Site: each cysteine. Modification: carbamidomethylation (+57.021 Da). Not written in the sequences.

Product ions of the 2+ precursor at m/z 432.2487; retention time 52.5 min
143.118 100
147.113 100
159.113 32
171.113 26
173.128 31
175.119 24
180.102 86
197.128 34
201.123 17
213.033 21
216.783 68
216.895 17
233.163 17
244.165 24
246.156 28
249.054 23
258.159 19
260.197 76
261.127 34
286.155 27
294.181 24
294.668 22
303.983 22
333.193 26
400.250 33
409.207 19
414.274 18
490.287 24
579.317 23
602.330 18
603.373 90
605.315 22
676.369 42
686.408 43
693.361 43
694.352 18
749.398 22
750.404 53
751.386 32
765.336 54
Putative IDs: {"LM(ox)LTELK": "99%"}
Modifications: oxidation on M2
Formula: C38H70N8O12S
Error: -0.6 ppm
Explained intensity: 34%
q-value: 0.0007
Source protein: Nesprin-2 (SYNE2, F1MF78)
Location: 2162-2168
Species: Bos taurus
Matched peaks:
y_1	147.113
y_2	260.197
y_4	490.287
y_5	603.373
y_6	750.404
b_2	261.127
y_6-CH4SO	686.408
b_2-CH4SO	197.128
parent-CH4SO++	400.250

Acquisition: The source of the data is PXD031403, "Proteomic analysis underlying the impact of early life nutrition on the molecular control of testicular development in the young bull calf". The sample was obtained from Bos taurus. Holstein bull calves were fed a high or moderate plane of nutrition for the first 12 weeks of life. Testes parenchyma proteomes were compared to see how early life nutrition affects testicular development. Experimental condition: material: testes parenchyma. Proteins were proteolysed with trypsin. MS/MS on Q Exactive, fragmentation by HCD.